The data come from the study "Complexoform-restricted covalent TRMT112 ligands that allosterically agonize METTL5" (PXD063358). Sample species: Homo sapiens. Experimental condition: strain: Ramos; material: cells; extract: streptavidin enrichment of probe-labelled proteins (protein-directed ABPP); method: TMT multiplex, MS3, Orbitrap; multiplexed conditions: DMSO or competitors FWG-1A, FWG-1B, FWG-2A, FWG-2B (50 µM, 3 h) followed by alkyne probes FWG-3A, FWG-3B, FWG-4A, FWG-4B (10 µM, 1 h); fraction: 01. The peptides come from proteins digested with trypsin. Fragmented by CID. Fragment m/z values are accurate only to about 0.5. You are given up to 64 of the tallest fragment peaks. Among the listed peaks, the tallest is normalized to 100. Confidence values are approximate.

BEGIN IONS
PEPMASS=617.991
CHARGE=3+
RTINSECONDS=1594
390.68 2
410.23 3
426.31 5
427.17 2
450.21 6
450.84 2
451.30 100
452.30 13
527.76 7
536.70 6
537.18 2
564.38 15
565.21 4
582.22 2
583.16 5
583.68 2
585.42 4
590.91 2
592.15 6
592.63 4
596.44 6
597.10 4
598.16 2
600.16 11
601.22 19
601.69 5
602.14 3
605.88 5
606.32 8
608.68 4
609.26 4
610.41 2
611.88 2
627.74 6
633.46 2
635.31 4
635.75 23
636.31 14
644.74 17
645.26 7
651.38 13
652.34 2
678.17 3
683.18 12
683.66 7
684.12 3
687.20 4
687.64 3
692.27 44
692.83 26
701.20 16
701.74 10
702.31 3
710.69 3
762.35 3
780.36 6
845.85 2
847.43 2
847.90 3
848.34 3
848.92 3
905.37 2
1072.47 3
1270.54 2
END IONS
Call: ELRDEEQTAESIK[TMTpro]
Match probability: 99%
Chemical formula: C71[13C]7H131N19[15N]2O30
Calculated mass: 1850.9546 Da
Explained intensity: 55%
Bond coverage: 5 of 12
From protein: DNA replication licensing factor MCM6 (MCM6, Q14566)
Location: 314-326
Species: Homo sapiens
Observed mass: 1850.951 Da
Order not shown by the fragments: E1-Q7, T8-A9
Identified fragments:
451.30 y1
564.38 y2
651.38 y3
780.36 y4
450.84 b7^2
1072.47 b9
536.70 b9^2
601.22 b10^2
644.74 b11^2
701.20 b12^2
633.46 y3-H2O
635.75 b11-H2O^2
692.27 b12-H2O^2
452.30 y1 13C
565.21 y2 13C
652.34 y3 13C